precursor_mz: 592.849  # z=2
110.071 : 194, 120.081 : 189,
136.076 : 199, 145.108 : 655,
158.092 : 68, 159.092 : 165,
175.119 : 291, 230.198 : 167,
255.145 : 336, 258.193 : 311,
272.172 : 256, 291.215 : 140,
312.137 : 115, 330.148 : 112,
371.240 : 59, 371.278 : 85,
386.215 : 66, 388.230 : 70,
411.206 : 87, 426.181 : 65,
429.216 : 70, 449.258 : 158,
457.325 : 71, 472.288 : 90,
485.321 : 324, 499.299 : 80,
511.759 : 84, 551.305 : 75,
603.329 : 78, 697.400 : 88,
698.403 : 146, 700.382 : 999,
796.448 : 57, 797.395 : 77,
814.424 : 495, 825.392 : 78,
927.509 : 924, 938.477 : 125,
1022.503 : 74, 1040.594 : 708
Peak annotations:
175.12	y1
272.17	y2
371.24	y3
472.29	y4
603.33	y5
700.38	y6
814.42	y7
927.51	y8
258.19	b1
371.28	b2
485.32	b3
158.09	y1-NH3
255.15	y2-NH3
797.40	y7-NH3
796.45	b6-H2O
230.20	a1
457.33	a3
312.14	int(PMT-H2O)
330.15	int(PMT)
429.22	int(PMTV)
145.11	cleaved tag
First choice: (itraq4)-ILNPMTVPR
How sure: very high
Other contenders: none
Modifications: an iTRAQ 4-plex tag on the N-terminus
Formula: C50[13C]3H93N14[15N]O13S
Matched intensity: 67%
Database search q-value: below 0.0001
Organism: Mus musculus
Stretches of unproven order: none

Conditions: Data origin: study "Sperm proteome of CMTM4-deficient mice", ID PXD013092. Source species: Mus musculus. Proteins were proteolysed with trypsin. The mass spectrometer used for acquisition was Q Exactive.